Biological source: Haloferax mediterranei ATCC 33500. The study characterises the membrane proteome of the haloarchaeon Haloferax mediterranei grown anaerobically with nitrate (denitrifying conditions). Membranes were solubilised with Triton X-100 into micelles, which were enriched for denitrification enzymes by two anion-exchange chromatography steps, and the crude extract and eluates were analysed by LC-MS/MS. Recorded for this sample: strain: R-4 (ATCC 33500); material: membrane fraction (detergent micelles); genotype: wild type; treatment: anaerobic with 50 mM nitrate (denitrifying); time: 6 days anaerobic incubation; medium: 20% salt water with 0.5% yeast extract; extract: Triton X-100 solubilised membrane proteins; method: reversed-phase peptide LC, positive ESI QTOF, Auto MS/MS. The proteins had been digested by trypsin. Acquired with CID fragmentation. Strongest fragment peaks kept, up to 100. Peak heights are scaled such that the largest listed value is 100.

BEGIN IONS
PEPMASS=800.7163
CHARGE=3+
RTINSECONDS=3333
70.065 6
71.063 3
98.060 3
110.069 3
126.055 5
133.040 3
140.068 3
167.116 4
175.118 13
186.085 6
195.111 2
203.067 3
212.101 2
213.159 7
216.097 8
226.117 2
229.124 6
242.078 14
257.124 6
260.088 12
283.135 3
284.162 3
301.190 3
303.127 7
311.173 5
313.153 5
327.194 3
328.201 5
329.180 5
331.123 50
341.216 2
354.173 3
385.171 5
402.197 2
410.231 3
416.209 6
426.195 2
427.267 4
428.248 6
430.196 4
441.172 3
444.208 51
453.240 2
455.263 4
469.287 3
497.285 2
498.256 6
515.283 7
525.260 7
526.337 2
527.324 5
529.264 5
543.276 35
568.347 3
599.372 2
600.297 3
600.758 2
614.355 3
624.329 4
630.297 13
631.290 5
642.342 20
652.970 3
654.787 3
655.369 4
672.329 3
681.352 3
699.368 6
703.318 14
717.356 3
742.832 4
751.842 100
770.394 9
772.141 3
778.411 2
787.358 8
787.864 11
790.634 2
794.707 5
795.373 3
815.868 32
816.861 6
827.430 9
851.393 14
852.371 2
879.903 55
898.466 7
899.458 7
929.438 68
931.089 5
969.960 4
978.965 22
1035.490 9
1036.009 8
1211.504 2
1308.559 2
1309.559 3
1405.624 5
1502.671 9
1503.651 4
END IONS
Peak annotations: [(751.842, "y14++"), (929.438, "y19++"), (879.903, "y18++"), (444.208, "b5"), (331.123, "b4"), (543.276, "b6"), (815.868, "y16++"), (978.965, "b21++"), (642.342, "b7"), (242.078, "b3-H2O"), (703.318, "y13++"), (851.393, "y17++"), (630.297, "y5"), (175.118, "y1"), (260.088, "b3"), (787.864, "y15++ iso1"), (770.394, "b9"), (827.430, "b10"), (1502.671, "y14"), (787.358, "y15++"), (216.097, "internal SGA"), (303.127, "a4"), (898.466, "b11"), (525.260, "b6-H2O"), (213.159, "internal IV"), (515.283, "a6"), (257.124, "internal GAGA"), (699.368, "b8"), (186.085, "internal GAG"), (70.065, "imm(P)"), (794.707, "parent-H2O+++"), (329.180, "internal SGAI"), (1405.624, "y13"), (430.196, "y7++"), (624.329, "b7-H2O"), (742.832, "y14-H2O++"), (969.960, "b21-H2O++"), (110.069, "imm(H)"), (654.787, "y12++"), (203.067, "b2"), (1309.559, "y12 iso1"), (681.352, "b8-H2O"), (1211.504, "y11"), (341.216, "internal GAIV"), (195.111, "internal PP"), (1308.559, "y12"), (226.117, "internal GAP"), (426.195, "b5-H2O")]
What it could be:
#1 DSGAIVVGAGAPPPGTHGNDWGPDR (prob. 0.99)
Mods: none | Molecular formula: C103H154N32O35 | Calculated monoisotopic mass: 2399.1254 Da | Mass error: +0.7 ppm | Share of listed intensity explained: 77% | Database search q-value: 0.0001 | Neutral mass: 2399.127 Da | Order not fixed by the main ion series: D1-S2, G15-G18, N19-D20, G22-D24